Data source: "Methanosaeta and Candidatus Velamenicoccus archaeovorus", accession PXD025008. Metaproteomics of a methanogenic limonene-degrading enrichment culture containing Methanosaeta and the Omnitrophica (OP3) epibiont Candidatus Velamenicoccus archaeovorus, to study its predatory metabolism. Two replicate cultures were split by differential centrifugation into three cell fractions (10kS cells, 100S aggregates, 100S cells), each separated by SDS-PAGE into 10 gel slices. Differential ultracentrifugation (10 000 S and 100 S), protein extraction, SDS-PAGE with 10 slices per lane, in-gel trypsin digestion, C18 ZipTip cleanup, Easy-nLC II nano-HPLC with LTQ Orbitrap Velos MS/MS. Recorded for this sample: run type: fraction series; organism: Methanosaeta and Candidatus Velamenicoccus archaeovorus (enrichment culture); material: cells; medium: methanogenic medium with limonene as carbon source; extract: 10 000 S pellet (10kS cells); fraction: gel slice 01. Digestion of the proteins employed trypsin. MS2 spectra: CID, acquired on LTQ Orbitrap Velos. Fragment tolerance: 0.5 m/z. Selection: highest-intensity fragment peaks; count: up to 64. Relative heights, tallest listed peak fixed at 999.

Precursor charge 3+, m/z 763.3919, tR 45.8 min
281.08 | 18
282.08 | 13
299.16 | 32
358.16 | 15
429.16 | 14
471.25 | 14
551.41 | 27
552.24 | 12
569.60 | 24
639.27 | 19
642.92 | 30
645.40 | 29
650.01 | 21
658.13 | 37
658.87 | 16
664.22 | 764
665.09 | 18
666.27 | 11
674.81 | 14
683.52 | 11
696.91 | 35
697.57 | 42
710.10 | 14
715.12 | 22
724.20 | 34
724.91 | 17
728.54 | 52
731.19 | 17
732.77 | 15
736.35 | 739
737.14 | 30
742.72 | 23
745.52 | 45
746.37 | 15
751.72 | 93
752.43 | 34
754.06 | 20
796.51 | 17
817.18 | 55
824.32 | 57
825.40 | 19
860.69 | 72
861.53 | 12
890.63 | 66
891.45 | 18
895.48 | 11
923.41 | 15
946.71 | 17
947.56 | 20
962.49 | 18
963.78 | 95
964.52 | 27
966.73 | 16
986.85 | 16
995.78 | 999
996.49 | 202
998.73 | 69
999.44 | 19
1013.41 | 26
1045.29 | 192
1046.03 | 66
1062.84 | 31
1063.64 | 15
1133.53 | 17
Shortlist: {"QAVPLM[Oxidation]ITERPLVGTDM[Oxidation]EQK": "99%"}
PTMs: oxidation on M6 and oxidation on M17
Chemical formula: C97H166N26O33S2
Share of listed intensity explained: 51%
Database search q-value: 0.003
Order not fixed by the main ion series: Q1-A2, P4-L5, I7-E9, R10-V13, G14-D16, M17-K20
Fragment matches:
299.16: b3
551.41: y4
552.24: y4 M+1
645.40: y11^2
664.22: y17^3
751.72: y13-H2O^2 or y13-NH3^2
817.18: y14^2
824.32: y7
825.40: y7 M+1
890.63: y15^2
995.78: y17^2
1045.29: y18^2